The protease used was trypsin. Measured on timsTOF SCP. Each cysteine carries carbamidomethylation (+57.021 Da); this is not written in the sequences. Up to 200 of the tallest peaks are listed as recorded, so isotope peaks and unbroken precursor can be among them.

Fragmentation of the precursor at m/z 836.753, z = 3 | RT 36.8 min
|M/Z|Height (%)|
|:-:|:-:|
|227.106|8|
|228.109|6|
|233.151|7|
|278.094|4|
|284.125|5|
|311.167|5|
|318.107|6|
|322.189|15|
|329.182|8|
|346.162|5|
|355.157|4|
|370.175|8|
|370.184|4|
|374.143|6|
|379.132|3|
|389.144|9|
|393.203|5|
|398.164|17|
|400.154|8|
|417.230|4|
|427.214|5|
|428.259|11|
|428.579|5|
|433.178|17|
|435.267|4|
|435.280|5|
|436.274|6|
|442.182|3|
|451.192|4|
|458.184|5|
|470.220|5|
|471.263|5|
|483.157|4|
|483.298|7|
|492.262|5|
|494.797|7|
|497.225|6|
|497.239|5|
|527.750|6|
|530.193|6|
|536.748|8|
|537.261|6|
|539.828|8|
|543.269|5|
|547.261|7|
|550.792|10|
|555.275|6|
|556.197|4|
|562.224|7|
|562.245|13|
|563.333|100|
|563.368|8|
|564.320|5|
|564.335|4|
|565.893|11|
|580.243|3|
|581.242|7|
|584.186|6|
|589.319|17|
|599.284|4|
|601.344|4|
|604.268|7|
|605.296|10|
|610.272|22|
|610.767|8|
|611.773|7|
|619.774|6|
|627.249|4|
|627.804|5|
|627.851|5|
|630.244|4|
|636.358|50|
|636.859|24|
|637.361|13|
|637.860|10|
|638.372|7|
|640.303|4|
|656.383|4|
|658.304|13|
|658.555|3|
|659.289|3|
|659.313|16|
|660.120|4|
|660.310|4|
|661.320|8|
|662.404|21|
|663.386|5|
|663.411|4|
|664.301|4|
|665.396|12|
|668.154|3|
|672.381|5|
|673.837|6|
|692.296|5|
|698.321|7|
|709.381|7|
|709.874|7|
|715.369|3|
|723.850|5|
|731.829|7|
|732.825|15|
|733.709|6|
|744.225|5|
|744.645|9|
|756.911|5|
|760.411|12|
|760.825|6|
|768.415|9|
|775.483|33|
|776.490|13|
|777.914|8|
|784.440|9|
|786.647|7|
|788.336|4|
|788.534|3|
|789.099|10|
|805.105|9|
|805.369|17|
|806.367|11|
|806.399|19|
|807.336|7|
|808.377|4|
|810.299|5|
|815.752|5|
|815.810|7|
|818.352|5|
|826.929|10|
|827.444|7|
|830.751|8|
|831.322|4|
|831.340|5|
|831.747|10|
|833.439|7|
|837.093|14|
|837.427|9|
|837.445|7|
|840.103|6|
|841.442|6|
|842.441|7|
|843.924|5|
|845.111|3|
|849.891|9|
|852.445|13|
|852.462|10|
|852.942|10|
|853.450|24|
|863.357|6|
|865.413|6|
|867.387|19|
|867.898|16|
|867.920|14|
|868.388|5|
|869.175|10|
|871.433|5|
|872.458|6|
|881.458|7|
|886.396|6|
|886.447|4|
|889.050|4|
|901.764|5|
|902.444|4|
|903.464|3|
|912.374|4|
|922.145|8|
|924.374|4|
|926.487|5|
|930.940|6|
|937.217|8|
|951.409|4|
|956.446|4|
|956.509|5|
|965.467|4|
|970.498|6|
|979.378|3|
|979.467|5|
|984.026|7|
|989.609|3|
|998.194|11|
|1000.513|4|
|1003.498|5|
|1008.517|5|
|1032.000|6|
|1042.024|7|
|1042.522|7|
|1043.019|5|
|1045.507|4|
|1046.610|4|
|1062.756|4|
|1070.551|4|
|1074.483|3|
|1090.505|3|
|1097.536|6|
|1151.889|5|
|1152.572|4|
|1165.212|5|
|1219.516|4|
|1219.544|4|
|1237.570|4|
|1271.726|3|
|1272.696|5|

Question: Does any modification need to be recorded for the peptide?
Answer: Yes. Modification list: deamidation on N5 and oxidation on M11.

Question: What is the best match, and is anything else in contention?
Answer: {"LSQVN(deam)DFPSTM(ox)PEGNVIVQIFR": 0.85, "LSQ(deam)VNDFPSTM(ox)PEGNVIVQIFR": 0.10}
The fragments leave the site open.

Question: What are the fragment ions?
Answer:
284.125 internal PEG
311.167 b3-H2O
322.189 y2
329.182 b3
428.259 b4
433.178 internal PSTM(ox)
435.267 y3
494.797 y8^2
497.239 internal PEGNV
543.269 b5
563.333 y4
564.335 y4 iso1
627.851 y11-NH3^2
636.358 y11^2
636.859 y11^2 iso1
637.361 y11^2 iso2
637.860 y11^2 iso3
640.303 b6-H2O
658.304 b6
662.404 y5
663.411 y5 iso1
709.874 y12^2
760.411 y13^2
775.483 y6
776.490 y6 iso1
788.336 b7-NH3
805.369 b7
806.367 b7 iso1
830.751 parent-H2O^3
843.924 y15-NH3^2
852.445 y15^2
852.942 y15^2 iso1
902.444 b8
1032.000 y18-H2O^2
1090.505 b10
1219.544 b11-H2O
1271.726 y11

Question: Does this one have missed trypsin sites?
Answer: No, none.